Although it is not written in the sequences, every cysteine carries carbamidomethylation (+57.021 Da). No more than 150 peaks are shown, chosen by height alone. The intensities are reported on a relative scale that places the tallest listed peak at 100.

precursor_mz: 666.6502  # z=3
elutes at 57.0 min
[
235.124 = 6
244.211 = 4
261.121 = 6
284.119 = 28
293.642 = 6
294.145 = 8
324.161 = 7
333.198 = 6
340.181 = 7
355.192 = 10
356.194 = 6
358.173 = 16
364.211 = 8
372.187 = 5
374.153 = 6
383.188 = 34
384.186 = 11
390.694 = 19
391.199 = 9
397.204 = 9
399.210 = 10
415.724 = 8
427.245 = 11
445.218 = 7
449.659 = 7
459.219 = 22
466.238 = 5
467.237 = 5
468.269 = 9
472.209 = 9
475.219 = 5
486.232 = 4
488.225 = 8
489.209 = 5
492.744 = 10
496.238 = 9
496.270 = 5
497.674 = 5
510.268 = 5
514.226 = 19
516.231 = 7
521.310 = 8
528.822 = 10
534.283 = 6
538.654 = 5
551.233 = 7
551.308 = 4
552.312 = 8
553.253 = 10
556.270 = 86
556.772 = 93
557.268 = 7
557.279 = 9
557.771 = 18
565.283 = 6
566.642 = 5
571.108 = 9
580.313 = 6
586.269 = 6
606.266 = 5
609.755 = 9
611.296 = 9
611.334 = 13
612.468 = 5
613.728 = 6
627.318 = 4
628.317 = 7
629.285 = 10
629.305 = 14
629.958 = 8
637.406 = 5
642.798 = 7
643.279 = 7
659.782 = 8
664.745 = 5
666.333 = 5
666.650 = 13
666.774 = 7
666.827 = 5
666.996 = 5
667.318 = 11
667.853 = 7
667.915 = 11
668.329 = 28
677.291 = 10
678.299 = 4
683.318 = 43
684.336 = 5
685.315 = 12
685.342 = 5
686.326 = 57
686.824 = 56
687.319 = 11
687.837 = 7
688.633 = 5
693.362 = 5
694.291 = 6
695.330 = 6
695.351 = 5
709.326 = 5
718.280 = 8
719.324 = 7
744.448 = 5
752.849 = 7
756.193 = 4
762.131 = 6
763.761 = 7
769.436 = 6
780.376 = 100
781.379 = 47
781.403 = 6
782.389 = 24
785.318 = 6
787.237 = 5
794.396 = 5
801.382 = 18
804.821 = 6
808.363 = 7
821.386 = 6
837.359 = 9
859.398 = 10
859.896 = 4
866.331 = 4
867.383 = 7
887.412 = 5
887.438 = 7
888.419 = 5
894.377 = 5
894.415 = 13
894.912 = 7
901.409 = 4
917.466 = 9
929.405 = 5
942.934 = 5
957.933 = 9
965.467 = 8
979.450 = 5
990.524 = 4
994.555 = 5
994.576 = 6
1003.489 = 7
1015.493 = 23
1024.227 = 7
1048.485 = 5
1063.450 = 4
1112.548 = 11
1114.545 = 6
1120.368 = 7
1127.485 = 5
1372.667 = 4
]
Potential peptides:
1. LPADVMPYPPHPPCPPGR | 99%
Mods: only the fixed ones
Molecular formula: C91H136N24O23S2
Theoretical neutral mass: 1996.9652 Da
Mass error: -18.2 ppm
Matched intensity: 45%
Bonds covered: 10 of 17
Residues whose order the peaks leave open: A3-D4, P7-Y8, C14-R18
Matched peaks: [(284.119, "PAD internal"), (293.642, "y5++"), (358.173, "PYP internal"), (383.188, "PADV internal"), (390.694, "y7++"), (391.199, "y7++ M+1"), (397.204, "b4"), (459.219, "y8++"), (489.209, "MPYP internal"), (496.270, "b5"), (514.226, "PADVM internal"), (556.270, "y10++"), (556.772, "y10++ M+1"), (557.279, "y10++ M+2"), (586.269, "y5"), (606.266, "PPCPPG internal"), (627.318, "b6"), (629.285, "y11-NH3++"), (683.318, "y6"), (686.326, "y12++"), (686.824, "y12++ M+1"), (780.376, "y7"), (781.379, "y7 M+1"), (801.382, "y14++"), (887.438, "b8"), (894.415, "y16++"), (894.912, "y16++ M+1"), (942.934, "y17++")]

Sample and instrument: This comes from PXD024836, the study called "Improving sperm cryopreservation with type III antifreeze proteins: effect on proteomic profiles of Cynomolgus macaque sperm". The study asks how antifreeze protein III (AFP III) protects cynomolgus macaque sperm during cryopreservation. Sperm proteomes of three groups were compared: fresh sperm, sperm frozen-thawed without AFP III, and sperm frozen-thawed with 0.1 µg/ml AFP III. Sample conditions: organism: Macaca fascicularis; material: sperm. Peptides were produced with trypsin as the protease. Spectrometer: timsTOF Pro.